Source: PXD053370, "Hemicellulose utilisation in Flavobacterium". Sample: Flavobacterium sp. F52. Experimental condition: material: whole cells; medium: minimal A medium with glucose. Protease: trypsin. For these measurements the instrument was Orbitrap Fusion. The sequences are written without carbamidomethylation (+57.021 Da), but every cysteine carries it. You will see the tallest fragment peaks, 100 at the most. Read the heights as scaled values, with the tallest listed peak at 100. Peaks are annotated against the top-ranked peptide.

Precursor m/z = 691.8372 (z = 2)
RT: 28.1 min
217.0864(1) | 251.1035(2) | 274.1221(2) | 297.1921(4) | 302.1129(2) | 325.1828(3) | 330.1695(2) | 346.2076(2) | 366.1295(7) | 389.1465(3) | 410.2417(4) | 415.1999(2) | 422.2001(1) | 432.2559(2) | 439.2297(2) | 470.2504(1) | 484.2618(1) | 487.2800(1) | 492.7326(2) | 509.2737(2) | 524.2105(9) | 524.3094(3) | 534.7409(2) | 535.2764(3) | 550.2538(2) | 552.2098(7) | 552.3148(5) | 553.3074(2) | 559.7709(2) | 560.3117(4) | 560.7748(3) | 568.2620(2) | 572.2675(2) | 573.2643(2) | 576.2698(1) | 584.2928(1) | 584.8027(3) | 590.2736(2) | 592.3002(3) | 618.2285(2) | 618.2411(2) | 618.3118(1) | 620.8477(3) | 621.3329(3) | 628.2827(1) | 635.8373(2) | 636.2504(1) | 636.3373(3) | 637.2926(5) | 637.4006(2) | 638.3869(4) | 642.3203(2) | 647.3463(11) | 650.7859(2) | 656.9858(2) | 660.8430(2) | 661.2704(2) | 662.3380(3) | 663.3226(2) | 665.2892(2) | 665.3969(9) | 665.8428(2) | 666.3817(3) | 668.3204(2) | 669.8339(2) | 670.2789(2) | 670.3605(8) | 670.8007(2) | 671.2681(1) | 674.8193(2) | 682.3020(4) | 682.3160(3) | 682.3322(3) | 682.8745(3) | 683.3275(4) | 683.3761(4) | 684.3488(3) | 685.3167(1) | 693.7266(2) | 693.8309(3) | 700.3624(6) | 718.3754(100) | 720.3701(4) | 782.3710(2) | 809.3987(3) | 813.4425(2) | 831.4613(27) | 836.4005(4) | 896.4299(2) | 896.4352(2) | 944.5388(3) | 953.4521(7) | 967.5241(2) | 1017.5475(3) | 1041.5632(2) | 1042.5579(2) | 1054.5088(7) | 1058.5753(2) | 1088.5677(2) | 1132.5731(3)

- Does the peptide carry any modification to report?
  No, nothing to report.

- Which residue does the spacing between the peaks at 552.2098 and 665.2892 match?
  The two peaks differ by 113.0794; this matches leucine or isoleucine (L/I), residue mass 113.0841.

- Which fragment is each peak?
  432.2559 is y4, 560.3117 is y5, 647.3463 is y6, 718.3754 is y7, 831.4613 is y8, 1017.5475 is y9, 509.2737 is y9++, 1132.5731 is y10, 251.1035 is b2, 366.1295 is b3, 552.2098 is b4, 665.2892 is b5, 700.3624 is y7-H2O, 813.4425 is y8-H2O, 524.2105 is a4, 637.2926 is a5, 683.3275 is parent-NH3++, 302.1129 is int(DW), 389.1465 is int(SDW), 415.1999 is int(DWI)

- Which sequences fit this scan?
  YSDWIASQGVTR
Match confidence: very strong, 99%
Alternatives: none in contention
Probably mixed in: SEITGSFDVAETK (2+, m/z 692.33): 662.3380 is y6, 809.3987 is y7, 896.4352 is y8, 953.4521 is y9, 1054.5088 is y10